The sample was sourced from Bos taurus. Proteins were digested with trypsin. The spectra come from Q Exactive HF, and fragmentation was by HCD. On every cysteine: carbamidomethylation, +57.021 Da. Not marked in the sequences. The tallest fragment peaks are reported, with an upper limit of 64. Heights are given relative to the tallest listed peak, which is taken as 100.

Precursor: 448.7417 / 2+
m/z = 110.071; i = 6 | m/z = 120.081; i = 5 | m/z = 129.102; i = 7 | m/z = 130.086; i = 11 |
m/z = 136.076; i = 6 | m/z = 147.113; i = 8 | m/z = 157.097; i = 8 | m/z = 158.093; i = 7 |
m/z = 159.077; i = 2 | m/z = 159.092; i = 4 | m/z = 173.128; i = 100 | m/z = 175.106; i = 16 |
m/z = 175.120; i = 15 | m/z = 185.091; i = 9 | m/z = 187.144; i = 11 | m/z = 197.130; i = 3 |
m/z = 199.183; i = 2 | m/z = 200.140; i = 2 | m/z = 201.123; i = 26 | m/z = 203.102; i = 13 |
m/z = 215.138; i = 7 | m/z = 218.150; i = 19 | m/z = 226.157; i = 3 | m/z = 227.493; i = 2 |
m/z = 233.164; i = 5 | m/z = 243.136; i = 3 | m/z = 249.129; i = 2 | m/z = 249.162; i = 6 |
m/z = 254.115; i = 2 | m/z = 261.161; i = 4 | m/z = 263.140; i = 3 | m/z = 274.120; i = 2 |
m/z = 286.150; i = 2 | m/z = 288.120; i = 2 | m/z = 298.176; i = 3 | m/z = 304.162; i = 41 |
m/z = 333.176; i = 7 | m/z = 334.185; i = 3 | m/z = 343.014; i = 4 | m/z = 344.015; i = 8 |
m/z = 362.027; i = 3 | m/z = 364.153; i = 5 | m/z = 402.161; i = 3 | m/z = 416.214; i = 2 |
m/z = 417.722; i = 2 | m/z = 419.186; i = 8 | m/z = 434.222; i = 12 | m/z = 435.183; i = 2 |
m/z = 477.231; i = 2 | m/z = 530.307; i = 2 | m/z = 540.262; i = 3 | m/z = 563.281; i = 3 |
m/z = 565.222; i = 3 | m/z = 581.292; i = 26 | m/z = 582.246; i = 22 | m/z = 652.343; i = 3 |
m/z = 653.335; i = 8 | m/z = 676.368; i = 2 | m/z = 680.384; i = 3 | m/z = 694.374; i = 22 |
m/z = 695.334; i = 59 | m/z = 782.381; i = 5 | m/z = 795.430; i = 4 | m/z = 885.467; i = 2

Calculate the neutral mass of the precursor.
Take the m/z, subtract 1.00728, multiply what remains by 2, and you get 895.469 Da.

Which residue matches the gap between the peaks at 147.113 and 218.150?
The gap is 71.037, which matches alanine (A), residue mass 71.037.

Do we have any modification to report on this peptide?
None to report.

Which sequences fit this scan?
{"TTIFTDAK": 0.99}

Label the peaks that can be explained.
120.081: Imm-F | 129.102: y1-H2O+ | 130.086: y1-NH3+ | 147.113: y1+ | 175.106: a2+ | 185.091: b2-H2O+ | 200.140: y2-H2O+ | 201.123: y2-NH3+ | 203.102: b2+ | 218.150: y2+ | 288.120: TDA internal | 298.176: b3-H2O+ | 333.176: y3+ | 364.153: FTD internal | 416.214: y4-H2O+ | 434.222: y4+ | 477.231: IFTD internal | 563.281: y5-H2O+ | 581.292: y5+ | 676.368: y6-H2O+ | 694.374: y6+ | 795.430: y7+

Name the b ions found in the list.
b2.

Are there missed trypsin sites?
Zero missed sites.

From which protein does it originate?
Elongin-B (TCEB2, Q3SZ32), residues 12 to 19; number of other genes with the same peptide: 3.

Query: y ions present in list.
y1, y2, y3, y4, y5, y6 and y7.